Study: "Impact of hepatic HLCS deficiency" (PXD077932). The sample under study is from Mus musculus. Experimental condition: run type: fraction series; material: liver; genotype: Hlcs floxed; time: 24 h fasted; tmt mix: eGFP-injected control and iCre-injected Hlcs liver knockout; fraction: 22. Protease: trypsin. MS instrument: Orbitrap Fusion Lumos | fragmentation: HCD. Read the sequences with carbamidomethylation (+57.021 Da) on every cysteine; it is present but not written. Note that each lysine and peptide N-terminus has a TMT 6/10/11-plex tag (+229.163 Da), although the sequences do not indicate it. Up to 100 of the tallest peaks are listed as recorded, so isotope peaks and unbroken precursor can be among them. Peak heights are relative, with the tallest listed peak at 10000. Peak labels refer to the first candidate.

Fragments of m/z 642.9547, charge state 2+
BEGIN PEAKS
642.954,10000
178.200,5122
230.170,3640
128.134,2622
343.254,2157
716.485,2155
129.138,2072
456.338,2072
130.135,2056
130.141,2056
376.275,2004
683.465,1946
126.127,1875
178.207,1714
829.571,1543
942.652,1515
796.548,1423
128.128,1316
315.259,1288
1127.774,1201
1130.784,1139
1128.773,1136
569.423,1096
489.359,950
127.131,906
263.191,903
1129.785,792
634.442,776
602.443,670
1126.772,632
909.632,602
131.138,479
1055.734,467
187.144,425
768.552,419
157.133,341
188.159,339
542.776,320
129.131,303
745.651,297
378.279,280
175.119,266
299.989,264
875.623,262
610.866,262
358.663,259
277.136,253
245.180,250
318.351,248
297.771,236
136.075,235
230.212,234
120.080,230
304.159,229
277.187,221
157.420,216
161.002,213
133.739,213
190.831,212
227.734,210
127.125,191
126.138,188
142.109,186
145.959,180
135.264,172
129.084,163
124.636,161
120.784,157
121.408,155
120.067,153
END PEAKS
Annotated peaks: 376.28 = y1 +K, 489.36 = y2 +L, 602.44 = y3 +L, 716.49 = y4 +N, 829.57 = y5 +I, 942.65 = y6 +L, 343.25 = b1 +L, 456.34 = b2 +L, 569.42 = b3 +I, 683.47 = b4 +N, 796.55 = b5 +L, 909.63 = b6 +L, 315.26 = a1, 768.55 = a5, 634.44 = prec-NH3++, 642.95 = prec++, 230.17 = whole tag, 126.13 = reporter ion, 127.13 = reporter ion, 127.13 = reporter ion, 128.13 = reporter ion, 128.13 = reporter ion, 129.13 = reporter ion, 129.14 = reporter ion, 130.14 = reporter ion, 130.14 = reporter ion, 131.14 = reporter ion
Possible peptides:
  LLINLLK (medium)
  LLLNILK (very low)
  LILNILK (very low)
I/L variants: identical fragment masses.